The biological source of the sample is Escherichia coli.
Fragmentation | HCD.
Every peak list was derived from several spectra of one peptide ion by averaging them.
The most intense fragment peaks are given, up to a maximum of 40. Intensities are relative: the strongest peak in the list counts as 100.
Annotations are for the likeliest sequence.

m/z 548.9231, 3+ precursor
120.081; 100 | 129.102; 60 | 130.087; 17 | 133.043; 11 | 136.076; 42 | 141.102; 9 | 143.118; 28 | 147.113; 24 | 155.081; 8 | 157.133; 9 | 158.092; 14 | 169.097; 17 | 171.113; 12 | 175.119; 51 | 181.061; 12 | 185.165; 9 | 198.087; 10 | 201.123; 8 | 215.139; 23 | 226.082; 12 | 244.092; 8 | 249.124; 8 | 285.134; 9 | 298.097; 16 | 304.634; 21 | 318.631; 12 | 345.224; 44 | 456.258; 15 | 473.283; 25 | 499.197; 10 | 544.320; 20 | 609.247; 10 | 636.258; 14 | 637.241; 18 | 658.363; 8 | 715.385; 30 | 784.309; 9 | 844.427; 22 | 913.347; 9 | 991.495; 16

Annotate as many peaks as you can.
175.119,y(1)
345.224,y(3)
473.283,y(4)
544.320,y(5)
658.363,y(6)
715.385,y(7)
844.427,y(8)
991.495,y(9)
244.092,b(2)
158.092,y(1)-NH3
456.258,y(4)-NH3
226.082,b(2)-H2O
499.197,b(4)-H2O
636.258,b(5)-H2O
637.241,b(5)-NH3
318.631,b(5)-H2O^2+
784.309,b(6)-NH3
913.347,b(7)-NH3
143.118,int(GI-CO)
171.113,int(GI)
285.134,int(HF)
298.097,int(C[Carbamidomethyl]H)
120.081,imm. F
133.043,imm. C(cam)

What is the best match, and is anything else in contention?
QDLC[Carbamidomethyl]HFEGNAQGIR, 0.99